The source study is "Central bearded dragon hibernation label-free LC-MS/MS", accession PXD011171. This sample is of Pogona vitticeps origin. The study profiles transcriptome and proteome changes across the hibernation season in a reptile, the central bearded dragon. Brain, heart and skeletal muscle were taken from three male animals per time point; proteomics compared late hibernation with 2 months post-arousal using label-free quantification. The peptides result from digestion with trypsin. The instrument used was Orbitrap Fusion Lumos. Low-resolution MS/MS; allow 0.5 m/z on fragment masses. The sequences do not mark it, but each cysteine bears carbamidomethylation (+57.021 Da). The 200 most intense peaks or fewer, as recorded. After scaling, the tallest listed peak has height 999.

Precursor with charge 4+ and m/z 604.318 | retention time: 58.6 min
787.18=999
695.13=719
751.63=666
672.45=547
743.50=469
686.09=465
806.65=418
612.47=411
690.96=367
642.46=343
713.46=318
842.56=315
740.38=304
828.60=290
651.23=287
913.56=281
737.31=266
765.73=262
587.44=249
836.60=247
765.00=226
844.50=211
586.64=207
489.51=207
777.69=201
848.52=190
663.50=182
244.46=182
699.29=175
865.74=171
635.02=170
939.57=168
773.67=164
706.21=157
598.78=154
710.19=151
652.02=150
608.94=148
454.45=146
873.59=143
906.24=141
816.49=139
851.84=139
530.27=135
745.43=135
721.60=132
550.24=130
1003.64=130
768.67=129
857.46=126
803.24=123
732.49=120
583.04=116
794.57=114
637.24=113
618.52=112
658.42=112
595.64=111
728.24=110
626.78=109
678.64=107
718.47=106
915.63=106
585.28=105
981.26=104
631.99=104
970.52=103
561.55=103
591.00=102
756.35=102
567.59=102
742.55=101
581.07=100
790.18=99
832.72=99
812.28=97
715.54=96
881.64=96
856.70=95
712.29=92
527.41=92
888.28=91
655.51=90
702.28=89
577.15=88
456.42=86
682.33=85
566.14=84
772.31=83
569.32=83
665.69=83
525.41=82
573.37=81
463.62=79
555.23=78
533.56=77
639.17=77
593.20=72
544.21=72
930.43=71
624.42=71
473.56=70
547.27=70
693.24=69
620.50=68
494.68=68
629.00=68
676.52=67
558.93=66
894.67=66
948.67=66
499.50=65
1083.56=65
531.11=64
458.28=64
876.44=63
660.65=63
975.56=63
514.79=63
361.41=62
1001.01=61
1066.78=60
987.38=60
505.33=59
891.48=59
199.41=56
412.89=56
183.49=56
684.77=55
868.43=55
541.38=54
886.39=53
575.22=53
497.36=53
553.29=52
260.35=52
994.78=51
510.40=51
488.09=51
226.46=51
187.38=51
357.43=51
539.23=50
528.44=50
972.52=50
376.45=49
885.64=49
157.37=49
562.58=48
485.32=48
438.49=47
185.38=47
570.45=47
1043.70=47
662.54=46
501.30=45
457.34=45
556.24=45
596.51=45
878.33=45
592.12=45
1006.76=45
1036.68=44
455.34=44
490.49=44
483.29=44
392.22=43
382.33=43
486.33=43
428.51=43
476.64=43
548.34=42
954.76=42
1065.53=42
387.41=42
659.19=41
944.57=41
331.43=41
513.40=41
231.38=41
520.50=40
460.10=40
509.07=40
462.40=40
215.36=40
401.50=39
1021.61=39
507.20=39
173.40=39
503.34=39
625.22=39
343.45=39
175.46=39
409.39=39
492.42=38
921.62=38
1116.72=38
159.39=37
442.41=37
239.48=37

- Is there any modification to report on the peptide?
  No modification to report.

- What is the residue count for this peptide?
  22 amino acid residues.

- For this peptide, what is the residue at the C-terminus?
  Lysine, i.e. K.

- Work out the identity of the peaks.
  y4 454.45, b4 483.29, b11-H2O^2+ 642.46, y6 672.45, y13^2+ 678.64, b12^2+ 695.13, y7 743.50, b13^2+ 751.63, b14^2+ 787.18, b15^2+ 836.60, y8 842.56, y9 913.56, b17^2+ 915.63, b8-H2O 970.52, b18^2+ 981.26

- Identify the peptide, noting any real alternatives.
  IRRGTDECAIESIAVASMPIPK
Confidence: 99%

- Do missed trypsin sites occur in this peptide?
  It contains 2, located after R2 and R3.